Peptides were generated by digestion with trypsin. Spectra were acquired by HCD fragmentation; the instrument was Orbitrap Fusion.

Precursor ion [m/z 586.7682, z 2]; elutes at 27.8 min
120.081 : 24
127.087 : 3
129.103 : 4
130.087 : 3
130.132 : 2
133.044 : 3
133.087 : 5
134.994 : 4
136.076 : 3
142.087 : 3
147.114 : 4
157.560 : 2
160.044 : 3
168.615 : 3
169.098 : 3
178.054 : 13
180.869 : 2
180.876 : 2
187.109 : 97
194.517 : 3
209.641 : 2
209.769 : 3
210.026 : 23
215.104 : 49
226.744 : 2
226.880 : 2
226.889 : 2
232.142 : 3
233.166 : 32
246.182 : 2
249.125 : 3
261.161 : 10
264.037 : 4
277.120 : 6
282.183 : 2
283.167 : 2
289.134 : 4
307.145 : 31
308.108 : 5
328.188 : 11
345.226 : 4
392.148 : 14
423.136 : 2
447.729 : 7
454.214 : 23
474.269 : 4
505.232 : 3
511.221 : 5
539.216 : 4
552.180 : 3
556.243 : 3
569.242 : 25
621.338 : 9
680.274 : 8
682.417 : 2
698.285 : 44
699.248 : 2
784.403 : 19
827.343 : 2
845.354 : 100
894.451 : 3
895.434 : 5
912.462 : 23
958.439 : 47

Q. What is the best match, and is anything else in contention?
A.
1. DVIFEDFC(cam)K | confident, 99%

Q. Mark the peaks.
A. 120.08: imm F | 129.10: y1-H2O | 130.09: y1-NH3 | 133.04: imm C(cam) | 147.11: y1 | 187.11: a2 | 215.10: b2 | 233.17: int IF-CO | 249.13: int FE-CO | 261.16: int IF | 277.12: int FE | 289.13: y2-H2O | 307.15: y2 | 308.11: int FC(cam) | 328.19: b3 | 392.15: int FED | 423.14: int DFC(cam) | 454.21: y3 | 505.23: int IFED | 539.22: int FEDF | 552.18: int EDFC(cam) | 569.24: y4 | 680.27: y5-H2O | 698.29: y5 | 827.34: y6-H2O | 845.35: y6 | 958.44: y7